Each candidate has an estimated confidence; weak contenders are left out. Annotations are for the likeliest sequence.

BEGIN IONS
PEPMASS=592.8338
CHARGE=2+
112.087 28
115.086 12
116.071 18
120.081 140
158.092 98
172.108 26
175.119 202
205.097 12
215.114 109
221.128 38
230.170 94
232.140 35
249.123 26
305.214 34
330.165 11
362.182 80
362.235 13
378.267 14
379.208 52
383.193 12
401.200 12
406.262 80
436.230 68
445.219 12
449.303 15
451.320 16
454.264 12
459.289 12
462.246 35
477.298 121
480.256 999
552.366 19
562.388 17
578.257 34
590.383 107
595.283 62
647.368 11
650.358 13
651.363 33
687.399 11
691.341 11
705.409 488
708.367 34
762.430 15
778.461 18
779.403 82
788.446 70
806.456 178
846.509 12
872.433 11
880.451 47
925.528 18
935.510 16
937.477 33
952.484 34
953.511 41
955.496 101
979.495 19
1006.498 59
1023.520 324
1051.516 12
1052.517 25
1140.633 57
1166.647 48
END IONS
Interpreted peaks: {"y1 +R": 175.119, "y2 +G": 232.140, "y3 +F": 379.208, "y4 +T": 480.256, "y5 +D": 595.283, "y6 +L": 708.367, "y7 +A": 779.403, "b1 +(+304.21)-T": 406.262, "b2 +A": 477.298, "b3 +L": 590.383, "b4 +D": 705.409, "b5 +T": 806.456, "y1-NH3": 158.092, "y2-NH3": 215.114, "y3-NH3": 362.182, "y4-H2O": 462.246, "y5-NH3": 578.257, "y6-NH3": 691.341, "b2-H2O": 459.289, "b4-H2O": 687.399, "b5-H2O": 788.446, "b6-H2O": 935.510, "a1": 378.267, "a2": 449.303, "a3": 562.388, "a5": 778.461, "FG internal": 205.097, "TF-CO internal": 221.128, "TF internal": 249.123, "LDT internal": 330.165, "ALDT internal": 401.200, "imm. R-NH3": 112.087, "imm. F": 120.081, "cleaved tag": 305.214}
Candidate: (+304.21)-TALDTFGR
Confidence in the match: 0.99
Modifications: a TMTpro tag on the N-terminus
Formula: C46[13C]7H86N12[15N]2O16
Calculated monoisotopic mass: 1183.6522 Da
Bonds covered: 7 of 7
From protein: Peroxisomal multifunctional enzyme type 2 (Hsd17b4, P51660)
Residues: 85-92
Species: Mus musculus
Observed mass: 1183.653 Da

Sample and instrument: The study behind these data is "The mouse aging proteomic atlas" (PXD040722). The sample was obtained from Mus musculus. Tissue pulverised in liquid nitrogen; whole-tissue lysate in Laemmli buffer or low-soluble fraction after SDS/water washes; S-Trap trypsin digestion, TMT16plex labelling, high-pH RP fractionation; nano-LC C18 on Orbitrap Fusion Lumos, positive DDA. Experimental condition: strain: C57BL/6J; genotype: wild type; mixed in run: ages 6, 15, 24 and 30 months. Digestion protease: trypsin. Acquisition instrument: Orbitrap Fusion Lumos.